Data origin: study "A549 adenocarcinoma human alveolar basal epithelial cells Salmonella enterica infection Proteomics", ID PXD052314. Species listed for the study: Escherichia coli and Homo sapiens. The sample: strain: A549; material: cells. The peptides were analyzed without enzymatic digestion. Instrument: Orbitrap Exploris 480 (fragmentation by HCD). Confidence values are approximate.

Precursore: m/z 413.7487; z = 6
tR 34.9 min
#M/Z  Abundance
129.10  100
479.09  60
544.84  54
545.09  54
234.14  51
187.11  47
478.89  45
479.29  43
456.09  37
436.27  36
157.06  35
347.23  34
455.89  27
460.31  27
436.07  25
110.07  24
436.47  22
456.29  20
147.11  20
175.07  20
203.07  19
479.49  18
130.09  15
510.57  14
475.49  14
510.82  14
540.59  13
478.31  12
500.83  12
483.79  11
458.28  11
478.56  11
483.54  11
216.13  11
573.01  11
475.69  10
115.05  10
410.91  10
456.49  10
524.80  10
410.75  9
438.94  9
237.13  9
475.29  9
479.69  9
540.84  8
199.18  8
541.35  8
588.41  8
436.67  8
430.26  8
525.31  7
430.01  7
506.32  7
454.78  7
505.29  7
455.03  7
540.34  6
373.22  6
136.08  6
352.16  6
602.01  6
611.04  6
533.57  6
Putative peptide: SDVHEVRKVLGEKGKNIKIISK, 90%
Molecular formula: C109H193N33O32; Theoretical neutral mass: 2476.4489 Da; Error: -0.2 ppm; Bond coverage: 8 of 21; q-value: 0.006; Protein: Pyruvate kinase PKM (PKM, P14618); Taxon: Homo sapiens; Residues whose order the peaks leave open: S1-D2, V3-L10, G11-K13, G14-I17
Peak labels: immonium H = 110.07 | y1-H2O = 129.10 | y1-NH3 = 130.09 | y1 = 147.11 | a2 = 175.07 | b2 = 203.07 | y2-H2O = 216.13 | y2 = 234.14 | y3 = 347.23 | internal DVH = 352.16 | precursor-H2O(6+) = 410.75 | precursor-NH3(6+) = 410.91 | y12(3+) = 438.94 | y4 = 460.31 | y9(2+) = 500.83 | y5 = 588.41